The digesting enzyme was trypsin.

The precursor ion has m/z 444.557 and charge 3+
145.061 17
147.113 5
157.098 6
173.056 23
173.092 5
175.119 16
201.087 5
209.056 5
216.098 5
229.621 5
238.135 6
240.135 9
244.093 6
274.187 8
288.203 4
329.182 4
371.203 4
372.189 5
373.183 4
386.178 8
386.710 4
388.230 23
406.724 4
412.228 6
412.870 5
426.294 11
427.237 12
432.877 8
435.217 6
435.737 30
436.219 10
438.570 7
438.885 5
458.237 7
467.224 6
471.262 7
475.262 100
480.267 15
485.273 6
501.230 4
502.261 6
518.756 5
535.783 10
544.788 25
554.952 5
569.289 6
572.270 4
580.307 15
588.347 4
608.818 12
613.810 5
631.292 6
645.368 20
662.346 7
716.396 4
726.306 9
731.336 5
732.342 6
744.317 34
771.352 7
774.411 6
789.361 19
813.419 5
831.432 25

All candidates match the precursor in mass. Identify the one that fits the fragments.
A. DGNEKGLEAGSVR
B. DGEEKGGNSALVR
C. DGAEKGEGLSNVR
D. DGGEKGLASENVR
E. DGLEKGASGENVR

Chosen: C (DGAEKGEGLSNVR).

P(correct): 99%
Explained peaks:
145.061,a2
173.056,b2
173.092,internal AE-CO
175.119,y1
201.087,internal AE
216.098,a3
229.621,y4-NH3 2+
238.135,y4 2+
244.093,b3
274.187,y2
329.182,internal AEK
371.203,y3-NH3
372.189,internal KGEG
388.230,y3
438.885,parent-NH3 3+
458.237,y4-NH3
471.262,y9-H2O 2+
475.262,y4
480.267,y9 2+
501.230,b5
535.783,y10-H2O 2+
544.788,y10 2+
580.307,y11 2+
588.347,y5
608.818,y12 2+
645.368,y6
726.306,b8-H2O
744.317,b8
774.411,y7
813.419,y8-H2O
831.432,y8